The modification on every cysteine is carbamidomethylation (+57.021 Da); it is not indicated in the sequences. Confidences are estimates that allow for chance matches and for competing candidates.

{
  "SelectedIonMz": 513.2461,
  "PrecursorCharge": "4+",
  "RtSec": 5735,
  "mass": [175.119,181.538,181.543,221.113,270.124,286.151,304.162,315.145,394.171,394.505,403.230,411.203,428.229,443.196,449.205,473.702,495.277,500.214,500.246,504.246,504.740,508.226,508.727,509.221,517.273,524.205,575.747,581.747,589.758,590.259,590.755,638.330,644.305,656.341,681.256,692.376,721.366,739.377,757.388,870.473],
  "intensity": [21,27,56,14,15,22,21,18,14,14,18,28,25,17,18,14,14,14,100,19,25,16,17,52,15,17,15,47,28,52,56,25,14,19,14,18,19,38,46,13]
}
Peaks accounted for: nothing assigned
Best candidate: no reliable match

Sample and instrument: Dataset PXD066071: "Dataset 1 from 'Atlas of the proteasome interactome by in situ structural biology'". The origin of the sample is Homo sapiens. Sample conditions: treatment: in situ SDA crosslinking with UV; fraction: SEC fraction 9. Proteolysis was carried out with trypsin. Acquisition was done on Orbitrap Eclipse.